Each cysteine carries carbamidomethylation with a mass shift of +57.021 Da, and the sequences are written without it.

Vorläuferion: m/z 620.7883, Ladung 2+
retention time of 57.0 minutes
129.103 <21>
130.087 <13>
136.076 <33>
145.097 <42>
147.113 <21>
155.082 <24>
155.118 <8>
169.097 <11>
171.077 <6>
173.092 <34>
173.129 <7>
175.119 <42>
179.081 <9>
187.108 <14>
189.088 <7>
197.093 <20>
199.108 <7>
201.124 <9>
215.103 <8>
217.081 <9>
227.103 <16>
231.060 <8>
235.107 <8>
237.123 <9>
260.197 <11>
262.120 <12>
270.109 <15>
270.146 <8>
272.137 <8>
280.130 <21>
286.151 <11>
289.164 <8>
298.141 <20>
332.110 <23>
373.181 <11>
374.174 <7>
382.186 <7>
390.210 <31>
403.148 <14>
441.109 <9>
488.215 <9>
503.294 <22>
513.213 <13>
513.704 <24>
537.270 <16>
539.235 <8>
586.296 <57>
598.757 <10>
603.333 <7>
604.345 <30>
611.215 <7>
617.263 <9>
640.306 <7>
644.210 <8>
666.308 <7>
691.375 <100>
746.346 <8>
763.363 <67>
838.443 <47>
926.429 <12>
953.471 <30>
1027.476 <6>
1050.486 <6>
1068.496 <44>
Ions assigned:
a2 145.10
b2-H2O 155.08
internal ST-H2O 171.08
b2 173.09
y1 175.12
internal ST 189.09
internal TD 217.08
internal DD 231.06
internal FS 235.11
b3-H2O 270.11
y2-NH3 272.14
y2 289.16
internal TDD 332.11
y3-NH3 373.18
y3 390.21
b4 403.15
y4 503.29
y5 604.35
y6 691.38
y7 838.44
y8 953.47
y9-H2O 1050.49
y9 1068.50
Putative peptide: ATDDFSTLTNR (prob. 90%)
PTMs: none | Formula: C51H81N15O21 | Monoisotopic mass: 1239.5731 Da | Mass error: -8.9 ppm | Share of listed intensity explained: 49% | Bond coverage: 9 of 10 | Source protein: Aminopeptidase (101736750, I3VR76) | Protein's organism: Bombyx mori

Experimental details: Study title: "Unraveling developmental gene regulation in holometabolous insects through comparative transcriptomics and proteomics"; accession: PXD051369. The sample under study is from Bombyx mori. Experimental condition: material: whole animal; time: pupa, day 3 post-pupation; stage: pupa. Peptides were produced with trypsin as the protease. Acquired on Orbitrap Exploris 480 with HCD.